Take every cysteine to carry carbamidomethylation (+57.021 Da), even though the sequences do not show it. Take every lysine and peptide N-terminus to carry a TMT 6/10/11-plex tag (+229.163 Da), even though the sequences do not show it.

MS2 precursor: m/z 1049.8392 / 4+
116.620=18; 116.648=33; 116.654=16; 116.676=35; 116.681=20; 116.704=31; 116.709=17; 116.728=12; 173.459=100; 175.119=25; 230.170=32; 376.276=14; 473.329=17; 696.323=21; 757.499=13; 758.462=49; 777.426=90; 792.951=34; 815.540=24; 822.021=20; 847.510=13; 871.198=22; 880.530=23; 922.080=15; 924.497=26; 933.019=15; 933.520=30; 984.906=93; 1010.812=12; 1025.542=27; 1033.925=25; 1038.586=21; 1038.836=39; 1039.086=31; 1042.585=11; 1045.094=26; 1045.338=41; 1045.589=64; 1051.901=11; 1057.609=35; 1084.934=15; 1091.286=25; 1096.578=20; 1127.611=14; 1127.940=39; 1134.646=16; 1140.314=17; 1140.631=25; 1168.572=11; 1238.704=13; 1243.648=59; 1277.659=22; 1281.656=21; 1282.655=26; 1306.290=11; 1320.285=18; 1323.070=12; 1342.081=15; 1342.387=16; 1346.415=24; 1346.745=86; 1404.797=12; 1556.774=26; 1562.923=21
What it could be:
#1 LKDEVLKETVSQRPGATVPTDFATFPSSAFLR isolated at M+1 (strong)
Modifications: only the fixed ones
Formula: C182[13C]12H311N44[15N]3O55
Matched intensity: 46%
Protein: Dynactin subunit 1 (DCTN1, Q14203)
Precursor neutral mass: 4195.328 Da (M+1 peak)
Residues the ladder does not order: L1-D3, E4-K7, T9-V10, S11-T17, P19-D21, P26-L31
Ions assigned:
116.620=18 unassigned; 116.648=33 unassigned; 116.654=16 unassigned; 116.676=35 unassigned; 116.681=20 unassigned; 116.704=31 unassigned; 116.709=17 unassigned; 116.728=12 unassigned; 173.459=100 unassigned; 175.119=25 y1; 230.170=32 tag ion; 376.276=14 unassigned; 473.329=17 unassigned; 696.323=21 unassigned; 757.499=13 b7(2+); 758.462=49 unassigned; 777.426=90 y7; 792.951=34 unassigned; 815.540=24 b3; 822.021=20 b8(2+); 847.510=13 b17(3+); 871.198=22 unassigned; 880.530=23 b18(3+); 922.080=15 b10(2+); 924.497=26 y8; 933.019=15 unassigned; 933.520=30 unassigned; 984.906=93 b21(3+); 1010.812=12 unassigned; 1025.542=27 y9; 1033.925=25 b22(3+); 1038.586=21 unassigned; 1038.836=39 unassigned; 1039.086=31 unassigned; 1042.585=11 unassigned; 1045.094=26 prec-H2O(4+); 1045.338=41 prec-NH3(4+); 1045.589=64 prec-NH3(4+)+i; 1051.901=11 unassigned; 1057.609=35 b23(3+); 1084.934=15 unassigned; 1091.286=25 b24(3+); 1096.578=20 y10; 1127.611=14 y29(3+); 1127.940=39 y29(3+)+i; 1134.646=16 unassigned; 1140.314=17 b25(3+); 1140.631=25 unassigned; 1168.572=11 unassigned; 1238.704=13 unassigned; 1243.648=59 y11; 1277.659=22 unassigned; 1281.656=21 unassigned; 1282.655=26 unassigned; 1306.290=11 unassigned; 1320.285=18 b18(2+); 1323.070=12 unassigned; 1342.081=15 unassigned; 1342.387=16 unassigned; 1346.415=24 unassigned; 1346.745=86 unassigned; 1404.797=12 unassigned; 1556.774=26 y14; 1562.923=21 unassigned

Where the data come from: The sample under study is from Homo sapiens. The sample: material: sperm from semen; clinical group: normal. Proteins were cut into peptides with trypsin. Fragmentation was carried out by HCD, with Orbitrap Fusion as the instrument.